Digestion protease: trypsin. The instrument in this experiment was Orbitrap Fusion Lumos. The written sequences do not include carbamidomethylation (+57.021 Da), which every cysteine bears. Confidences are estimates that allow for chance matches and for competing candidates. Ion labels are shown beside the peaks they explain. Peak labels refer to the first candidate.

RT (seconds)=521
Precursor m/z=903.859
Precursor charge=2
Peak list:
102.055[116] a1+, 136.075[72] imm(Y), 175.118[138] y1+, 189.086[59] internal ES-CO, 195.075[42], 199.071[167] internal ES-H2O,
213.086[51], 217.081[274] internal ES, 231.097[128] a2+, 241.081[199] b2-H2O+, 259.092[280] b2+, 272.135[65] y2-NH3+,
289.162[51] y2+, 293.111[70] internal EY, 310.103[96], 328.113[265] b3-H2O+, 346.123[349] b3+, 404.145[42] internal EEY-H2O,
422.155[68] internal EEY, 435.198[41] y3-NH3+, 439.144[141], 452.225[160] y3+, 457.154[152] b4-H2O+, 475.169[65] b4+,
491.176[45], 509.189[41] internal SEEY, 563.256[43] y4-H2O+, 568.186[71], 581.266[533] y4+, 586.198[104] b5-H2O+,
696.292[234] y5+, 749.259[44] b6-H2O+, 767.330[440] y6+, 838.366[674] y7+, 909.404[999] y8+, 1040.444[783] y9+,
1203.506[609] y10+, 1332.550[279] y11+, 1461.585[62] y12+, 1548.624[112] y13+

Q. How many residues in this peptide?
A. 15 residues.

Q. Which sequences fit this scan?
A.
* EESEEYMAAADEYNR (prob. 0.99)

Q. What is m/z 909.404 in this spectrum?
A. At m/z 909.404: y8+, corresponding to the last 8 residues (AAADEYNR), charge 1+.

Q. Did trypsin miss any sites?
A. No missed sites.